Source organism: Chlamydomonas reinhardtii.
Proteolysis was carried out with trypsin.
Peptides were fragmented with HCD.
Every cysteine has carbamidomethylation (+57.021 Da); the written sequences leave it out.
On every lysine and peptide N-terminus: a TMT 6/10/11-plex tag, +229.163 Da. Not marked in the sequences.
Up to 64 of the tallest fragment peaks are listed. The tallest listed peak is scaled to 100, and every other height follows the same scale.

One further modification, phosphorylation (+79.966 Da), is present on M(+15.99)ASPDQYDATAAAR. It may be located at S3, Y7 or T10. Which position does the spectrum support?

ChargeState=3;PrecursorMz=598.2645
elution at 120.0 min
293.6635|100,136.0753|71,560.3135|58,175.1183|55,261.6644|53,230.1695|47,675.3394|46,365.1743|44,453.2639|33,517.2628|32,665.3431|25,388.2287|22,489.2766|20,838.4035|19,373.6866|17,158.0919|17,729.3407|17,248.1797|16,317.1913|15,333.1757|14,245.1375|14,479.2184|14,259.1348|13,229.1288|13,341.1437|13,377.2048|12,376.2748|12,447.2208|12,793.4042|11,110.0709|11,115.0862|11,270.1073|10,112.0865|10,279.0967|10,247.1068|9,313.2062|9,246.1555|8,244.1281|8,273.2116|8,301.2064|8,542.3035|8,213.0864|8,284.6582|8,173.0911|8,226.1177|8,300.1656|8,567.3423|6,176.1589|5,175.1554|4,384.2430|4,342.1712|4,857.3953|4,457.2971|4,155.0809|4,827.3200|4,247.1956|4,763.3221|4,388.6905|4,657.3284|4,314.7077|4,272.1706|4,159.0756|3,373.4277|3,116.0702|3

Evidence: b_5 at 827.3200 and y_8 at 838.4035. Fits S3. Does not fit Y7. The modification must be on S3, not on T10, to fit y_5 at 489.2766, y_6 at 560.3135 and y_7 at 675.3394. The residue carrying it is S3: M(+15.99)AS(+79.97)PDQYDATAAAR.

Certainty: 0.99
Interpreted peaks: [(136.0753, "imm. Y"), (560.3135, "y_6"), (175.1183, "y_1"), (230.1695, "whole tag"), (675.3394, "y_7"), (517.2628, "b_3-H3PO4"), (388.2287, "y_4"), (489.2766, "y_5"), (838.4035, "y_8"), (158.0919, "y_1-NH3"), (729.3407, "b_5-H3PO4"), (317.1913, "y_3"), (229.1288, "y_2-NH3"), (341.1437, "internal-PDQ"), (377.2048, "b_1"), (112.0865, "imm. R-NH3"), (279.0967, "internal-YD"), (246.1555, "y_2"), (244.1281, "internal-ATA"), (542.3035, "y_6-H2O"), (213.0864, "internal-PD"), (173.0911, "internal-AT"), (226.1177, "internal-ATA-H2O"), (300.1656, "y_3-NH3"), (384.2430, "b_2-CH4SO"), (857.3953, "b_6-H3PO4"), (155.0809, "internal-AT-H2O"), (827.3200, "b_5"), (763.3221, "b_5-CH4SO"), (657.3284, "y_7-H2O")]